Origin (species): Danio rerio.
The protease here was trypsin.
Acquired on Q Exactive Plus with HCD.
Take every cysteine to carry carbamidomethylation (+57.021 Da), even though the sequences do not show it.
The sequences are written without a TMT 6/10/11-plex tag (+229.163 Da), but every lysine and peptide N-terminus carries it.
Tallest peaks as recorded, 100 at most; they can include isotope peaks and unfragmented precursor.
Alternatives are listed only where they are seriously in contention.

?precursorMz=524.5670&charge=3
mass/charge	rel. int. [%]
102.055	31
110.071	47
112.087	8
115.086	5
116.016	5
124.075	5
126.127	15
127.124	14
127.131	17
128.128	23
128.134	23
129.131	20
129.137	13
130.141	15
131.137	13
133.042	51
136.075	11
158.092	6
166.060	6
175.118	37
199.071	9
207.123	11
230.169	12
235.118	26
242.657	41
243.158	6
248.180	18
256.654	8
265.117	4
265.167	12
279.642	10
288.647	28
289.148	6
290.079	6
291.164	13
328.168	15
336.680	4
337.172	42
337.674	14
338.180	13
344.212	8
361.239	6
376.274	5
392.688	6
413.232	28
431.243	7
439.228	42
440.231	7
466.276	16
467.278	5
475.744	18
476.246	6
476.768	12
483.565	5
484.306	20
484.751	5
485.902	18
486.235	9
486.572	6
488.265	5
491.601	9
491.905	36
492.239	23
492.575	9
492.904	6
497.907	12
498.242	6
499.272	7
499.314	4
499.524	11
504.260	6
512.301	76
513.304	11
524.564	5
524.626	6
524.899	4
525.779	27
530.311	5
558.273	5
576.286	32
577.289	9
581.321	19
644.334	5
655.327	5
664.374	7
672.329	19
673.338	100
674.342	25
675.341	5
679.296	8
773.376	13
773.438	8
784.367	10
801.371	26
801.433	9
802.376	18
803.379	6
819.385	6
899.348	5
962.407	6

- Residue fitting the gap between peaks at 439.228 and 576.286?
  The match is histidine (H): gap 137.058, residue mass 137.059.

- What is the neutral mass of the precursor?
  1570.679 Da, the result of (m/z minus 1.00728) times 3.

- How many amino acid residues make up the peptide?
  It has 11 residues.

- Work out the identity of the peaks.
  imm. E at 102.055 | imm. H at 110.071 | imm. R-17 at 112.087 | reporter ion at 126.127 | reporter ion at 127.124 | reporter ion at 127.131 | reporter ion at 128.128 | reporter ion at 128.134 | reporter ion at 129.131 | reporter ion at 129.137 | reporter ion at 130.141 | reporter ion at 131.137 | imm. C(cam) at 133.042 | imm. Y at 136.075 | y1-17 at 158.092 | y1 at 175.118 | internal PH-28 at 207.123 | intact tag at 230.169 | internal PH at 235.118 | internal TY at 265.117 | y4-18^2+ at 279.642 | y4^2+ at 288.647 | y4^2+ isotope at 289.148 | internal CE at 290.079 | y5-18^2+ at 328.168 | y5^2+ at 337.172 | y5^2+ isotope at 337.674 | y2 at 338.180 | b2 at 344.212 | y6-18^2+ at 392.688 | b3-98 at 413.232 | y3 at 439.228 | y3 isotope at 440.231 | precursor-98^3+ at 491.905 | precursor-98^3+ isotope at 492.239 | precursor-98^3+ 2nd isotope at 492.575 | b4-98 at 512.301 | b4-98 isotope at 513.304 | precursor^3+ at 524.564 | precursor^3+ isotope at 524.899 | y4-18 at 558.273 | y4 at 576.286 | y4 isotope at 577.289 | y5-18 at 655.327 | b5-98 at 672.329 | y5 at 673.338 | y5 isotope at 674.342 | y5 2nd isotope at 675.341 | y6-18 at 784.367 | b6-98 at 801.371 | b6-98 isotope at 802.376 | b6-98 2nd isotope at 803.379 | b6 at 899.348 | y7 at 962.407

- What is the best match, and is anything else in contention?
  {"GGS[Phospho]VCEPHTYR": "confident, 99%"}